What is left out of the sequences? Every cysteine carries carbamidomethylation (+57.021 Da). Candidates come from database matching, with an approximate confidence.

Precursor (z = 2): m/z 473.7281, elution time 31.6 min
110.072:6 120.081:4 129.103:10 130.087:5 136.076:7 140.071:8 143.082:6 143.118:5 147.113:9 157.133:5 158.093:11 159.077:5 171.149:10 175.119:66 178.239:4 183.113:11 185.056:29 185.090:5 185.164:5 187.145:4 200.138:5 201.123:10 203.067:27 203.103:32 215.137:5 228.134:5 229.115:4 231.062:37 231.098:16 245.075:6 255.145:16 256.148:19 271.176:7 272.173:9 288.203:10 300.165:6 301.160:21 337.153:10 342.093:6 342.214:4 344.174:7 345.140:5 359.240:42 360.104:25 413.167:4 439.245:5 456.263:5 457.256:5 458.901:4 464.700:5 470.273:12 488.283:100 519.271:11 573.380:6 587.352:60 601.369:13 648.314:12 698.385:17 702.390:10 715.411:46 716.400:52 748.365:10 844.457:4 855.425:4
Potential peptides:
1. DDEVEALR: 0.99
Modified residues: none; Molecular formula: C38H63N11O17; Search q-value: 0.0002; Precursor neutral mass: 945.442 Da; Residues whose order the peaks leave open: none
Fragment annotation: y1-17 = 158.093 | y1 = 175.119 | a2 = 203.067 | b2 = 231.062 | internal-DE = 245.075 | y2-17 = 271.176 | y2 = 288.203 | b3-18 = 342.093 | y3-17 = 342.214 | y3 = 359.240 | b3 = 360.104 | y4-18 = 470.273 | y4 = 488.283 | y5 = 587.352 | y6-18 = 698.385 | y6 = 716.400

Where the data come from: Organism(s): Moorella thermoacetica ATCC 39073. The sample: strain: ATCC 39073. Proteolytic enzyme: trypsin. Fragment spectra were generated by HCD and measured on Orbitrap Fusion Lumos.